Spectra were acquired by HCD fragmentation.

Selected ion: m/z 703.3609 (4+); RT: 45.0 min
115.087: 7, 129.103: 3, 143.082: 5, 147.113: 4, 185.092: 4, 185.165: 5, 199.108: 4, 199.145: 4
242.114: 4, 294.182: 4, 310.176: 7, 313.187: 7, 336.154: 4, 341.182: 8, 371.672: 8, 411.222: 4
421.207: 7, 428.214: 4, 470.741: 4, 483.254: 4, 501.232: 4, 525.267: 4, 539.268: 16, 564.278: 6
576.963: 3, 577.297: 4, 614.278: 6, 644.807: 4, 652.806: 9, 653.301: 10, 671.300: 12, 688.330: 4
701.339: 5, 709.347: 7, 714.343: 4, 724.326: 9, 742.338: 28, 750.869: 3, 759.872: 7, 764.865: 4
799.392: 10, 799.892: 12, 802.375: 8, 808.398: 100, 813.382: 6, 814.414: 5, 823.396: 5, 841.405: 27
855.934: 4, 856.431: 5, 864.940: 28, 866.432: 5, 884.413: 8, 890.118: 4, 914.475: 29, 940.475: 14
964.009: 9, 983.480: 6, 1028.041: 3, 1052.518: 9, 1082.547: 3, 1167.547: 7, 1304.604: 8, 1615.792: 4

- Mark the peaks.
  a2 at 115.087, y1-H2O at 129.103, b2 at 143.082, y1 at 147.113, internal-PS at 185.092, internal-PT at 199.108, internal-VV at 199.145, internal-PSG at 242.114, y2 at 310.176, y5-NH3^2+ at 336.154, internal-PSGV at 341.182, y3 at 411.222, internal-PSGVS at 428.214, b6 at 483.254, y4 at 525.267, y13^3+ at 539.268, internal-PTIHD at 564.278, y14^3+ at 576.963, y14^3+ 13C at 577.297, y10^2+ at 652.806, y5-NH3 at 671.300, y5 at 688.330, internal-PTIHDH at 701.339, y11^2+ at 709.347, y12-H2O^2+ at 750.869, y12^2+ at 759.872, y13-H2O^2+ at 799.392, y13-NH3^2+ at 799.892, y6 at 802.375, y13^2+ at 808.398, b10 at 813.382, y14-H2O^2+ at 855.934, y14-NH3^2+ at 856.431, y14^2+ at 864.940, b11 at 884.413, y25^3+ at 890.118, y15^2+ at 914.475, y16^2+ at 964.009, b12 at 983.480, y18^2+ at 1028.041, y8 at 1052.518, b13 at 1082.547, y9 at 1167.547, y10 at 1304.604, y13 at 1615.792

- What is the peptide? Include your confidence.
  {"AAPSGVSGEGAVVLPTIHDHINYNTYK": "99%"}

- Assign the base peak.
  The signal at m/z 808.398 corresponds to y13^2+, namely the last 13 residues (PTIHDHINYNTYK), charge 2+.